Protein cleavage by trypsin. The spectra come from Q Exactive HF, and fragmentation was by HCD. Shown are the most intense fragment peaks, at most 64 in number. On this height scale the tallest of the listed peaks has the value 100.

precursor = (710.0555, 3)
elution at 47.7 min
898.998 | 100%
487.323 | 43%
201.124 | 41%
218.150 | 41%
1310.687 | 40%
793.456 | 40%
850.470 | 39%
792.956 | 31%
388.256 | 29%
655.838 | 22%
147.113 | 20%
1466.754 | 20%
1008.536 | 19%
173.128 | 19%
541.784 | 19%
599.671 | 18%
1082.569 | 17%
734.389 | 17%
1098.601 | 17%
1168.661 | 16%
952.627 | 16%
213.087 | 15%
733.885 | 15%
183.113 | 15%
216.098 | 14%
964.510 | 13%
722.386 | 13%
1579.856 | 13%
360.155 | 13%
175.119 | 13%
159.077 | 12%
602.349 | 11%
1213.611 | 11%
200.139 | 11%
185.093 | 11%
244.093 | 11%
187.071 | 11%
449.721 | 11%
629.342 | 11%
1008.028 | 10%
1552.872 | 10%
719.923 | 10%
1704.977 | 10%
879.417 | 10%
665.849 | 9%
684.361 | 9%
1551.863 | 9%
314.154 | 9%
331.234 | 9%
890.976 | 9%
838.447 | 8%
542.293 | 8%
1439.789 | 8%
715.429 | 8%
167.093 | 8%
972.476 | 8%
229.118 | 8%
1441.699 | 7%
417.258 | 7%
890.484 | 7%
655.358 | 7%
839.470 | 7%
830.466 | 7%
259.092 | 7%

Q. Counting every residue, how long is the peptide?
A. 19 residues.

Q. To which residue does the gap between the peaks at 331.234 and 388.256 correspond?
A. Observed 57.022, residue mass 57.021, matched to glycine (G).

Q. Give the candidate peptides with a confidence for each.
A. LSMPDFLRPLQDLDVGLAK, 99%

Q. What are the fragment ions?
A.
ion	m/z
y1+	147.113
y2+	218.150
y3+	331.234
y4+	388.256
y5+	487.323
y6+	602.349
y7+	715.429
y8+	830.466
y11+	1168.661
y14++	792.956
y15++	850.470
y16++	898.998
y16+++	599.671
y17++	964.510
y18++	1008.028
b2+	201.124
y2-H2O+	200.139
y16-NH3++	890.484
b2-H2O+	183.113
b3-H2O+	314.154
a2+	173.128
internal PD-CO	185.093
internal PD	213.087
internal QD-CO	216.098
internal DL	229.118
internal QD	244.093
internal PDF	360.155
internal FLR	417.258
internal PDFLR	629.342
y14++ isotope	793.456
y18++ isotope	1008.536